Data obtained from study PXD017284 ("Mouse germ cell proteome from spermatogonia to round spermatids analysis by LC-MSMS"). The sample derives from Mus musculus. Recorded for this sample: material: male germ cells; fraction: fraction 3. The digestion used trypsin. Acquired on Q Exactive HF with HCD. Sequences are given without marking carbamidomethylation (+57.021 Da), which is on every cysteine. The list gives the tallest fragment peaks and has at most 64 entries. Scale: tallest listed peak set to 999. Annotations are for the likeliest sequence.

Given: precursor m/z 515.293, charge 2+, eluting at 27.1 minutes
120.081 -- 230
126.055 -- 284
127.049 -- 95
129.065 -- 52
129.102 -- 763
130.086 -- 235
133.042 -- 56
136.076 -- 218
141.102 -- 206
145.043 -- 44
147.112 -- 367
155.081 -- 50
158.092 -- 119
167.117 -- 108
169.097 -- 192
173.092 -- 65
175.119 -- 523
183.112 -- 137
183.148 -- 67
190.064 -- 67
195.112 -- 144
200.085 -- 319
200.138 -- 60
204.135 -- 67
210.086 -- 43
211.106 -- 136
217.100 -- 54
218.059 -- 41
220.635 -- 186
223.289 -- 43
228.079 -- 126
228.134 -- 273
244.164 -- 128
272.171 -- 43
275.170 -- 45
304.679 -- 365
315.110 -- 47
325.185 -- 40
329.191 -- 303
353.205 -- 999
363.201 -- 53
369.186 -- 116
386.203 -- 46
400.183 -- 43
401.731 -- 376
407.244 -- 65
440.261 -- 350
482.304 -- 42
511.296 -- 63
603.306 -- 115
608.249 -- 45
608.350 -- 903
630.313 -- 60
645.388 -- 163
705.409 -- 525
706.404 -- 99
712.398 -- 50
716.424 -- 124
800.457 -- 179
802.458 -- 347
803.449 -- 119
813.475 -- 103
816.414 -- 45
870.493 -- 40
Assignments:
175.12: y(1) +R
440.26: y(4) +PPA
511.30: y(5) +A
608.35: y(6) +P
304.68: y(6)²⁺
705.41: y(7) +P
353.21: y(7)²⁺
802.46: y(8) +P
401.73: y(8)²⁺
228.13: b(2) +LN
325.19: b(3) +P
158.09: y(1)-NH3
211.11: b(2)-NH3
200.14: a(2)
141.10: internal PA-CO
167.12: internal PP-CO
169.10: internal PA
195.11: internal PP
363.20: internal PPPA
Likeliest peptide: LNPPPAPPAR
P(correct): 0.99
Molecular formula: C47H76N14O12; Matched intensity: 51%; Backbone bonds with an ion: 6 of 9; Protein match: WAS/WASL-interacting protein family member 3 (Wipf3, P0C7L0)